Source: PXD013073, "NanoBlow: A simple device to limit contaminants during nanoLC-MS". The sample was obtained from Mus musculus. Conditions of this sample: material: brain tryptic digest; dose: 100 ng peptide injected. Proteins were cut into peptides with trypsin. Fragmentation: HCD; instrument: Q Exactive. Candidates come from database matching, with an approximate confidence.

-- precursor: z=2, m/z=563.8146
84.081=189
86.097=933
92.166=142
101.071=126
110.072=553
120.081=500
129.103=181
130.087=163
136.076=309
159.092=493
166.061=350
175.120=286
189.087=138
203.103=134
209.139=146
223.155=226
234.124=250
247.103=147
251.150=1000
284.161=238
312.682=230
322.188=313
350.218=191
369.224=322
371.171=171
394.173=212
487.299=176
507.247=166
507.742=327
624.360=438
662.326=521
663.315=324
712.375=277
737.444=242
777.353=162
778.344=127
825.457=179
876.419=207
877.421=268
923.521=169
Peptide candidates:
  TSLLNTQPPR: 90%
  TTWLHQALR picked at isotope +1: 5%
The evidence is split between these peptides.
Mods: none
Molecular formula: C48H83N15O16
Error: +0.4 ppm
Cleavages seen: 5 of 9
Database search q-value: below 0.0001
Taxon: Mus musculus
Neutral mass: 1125.615 Da
Order not fixed by the main ion series: T1-S2, N5-Q7
Peak identities (first sequence):
* 86.097 = L/I immonium
* 369.224 = y3
* 175.120 = y1
* 712.375 = y6
* 284.161 = b3-H2O
* 825.457 = y7
* 189.087 = b2
* 101.071 = Q immonium
Probably mixed in: LHVDPENFR, 2+, precursor 563.79. Ions: b2 251.150, y2 322.188, b3 350.218, y5 662.326, y6 777.353, y7 876.419